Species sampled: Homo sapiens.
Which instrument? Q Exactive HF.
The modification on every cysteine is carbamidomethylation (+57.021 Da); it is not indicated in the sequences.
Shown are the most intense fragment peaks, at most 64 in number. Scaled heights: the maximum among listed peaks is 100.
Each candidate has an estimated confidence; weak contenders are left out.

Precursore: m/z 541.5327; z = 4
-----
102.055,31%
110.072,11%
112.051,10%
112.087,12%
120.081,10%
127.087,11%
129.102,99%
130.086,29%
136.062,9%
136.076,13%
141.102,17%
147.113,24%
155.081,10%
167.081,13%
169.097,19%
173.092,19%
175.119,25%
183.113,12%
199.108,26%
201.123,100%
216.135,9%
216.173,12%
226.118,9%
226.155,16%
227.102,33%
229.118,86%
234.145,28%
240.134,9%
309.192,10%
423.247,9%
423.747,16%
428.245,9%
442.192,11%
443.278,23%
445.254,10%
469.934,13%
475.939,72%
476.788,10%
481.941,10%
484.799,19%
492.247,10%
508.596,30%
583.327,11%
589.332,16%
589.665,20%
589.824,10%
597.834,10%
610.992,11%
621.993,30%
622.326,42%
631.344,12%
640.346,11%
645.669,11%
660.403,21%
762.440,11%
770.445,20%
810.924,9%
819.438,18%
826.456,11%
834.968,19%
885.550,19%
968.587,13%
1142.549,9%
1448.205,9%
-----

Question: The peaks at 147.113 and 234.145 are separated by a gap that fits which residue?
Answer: Observed difference: 87.032. Matching residue: serine (S). Residue mass: 87.032.

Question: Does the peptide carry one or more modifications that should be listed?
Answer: Yes, it is modified: phosphorylation on T11.

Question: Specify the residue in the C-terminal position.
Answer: Lysine, i.e. K.

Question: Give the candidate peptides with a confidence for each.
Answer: VEAPETNIDKT(ph)PKKAQVSK (confident, 99%)

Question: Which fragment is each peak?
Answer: 102.055: imm E; 129.102: y1-H2O; 130.086: y1-NH3; 147.113: y1; 201.123: a2; 216.135: y2-H2O; 229.118: b2; 234.145: y2; 442.192: int PETN; 443.278: y8²⁺; 484.799: y9-H3PO4²⁺; 597.834: y10²⁺; 621.993: y16³⁺; 622.326: y16³⁺+i; 645.669: y17³⁺; 660.403: y6; 770.445: y14-H3PO4²⁺; 810.924: y14-NH3²⁺; 819.438: y14²⁺; 834.968: y15-H3PO4²⁺; 885.550: y8; 968.587: y9-H3PO4

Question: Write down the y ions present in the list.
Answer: y1, y2, y6, y8, y10, y14, y16 and y17.

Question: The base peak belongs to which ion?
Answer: The signal at m/z 201.123 corresponds to a2, namely the first 2 residues (VE), charge 1+, minus CO.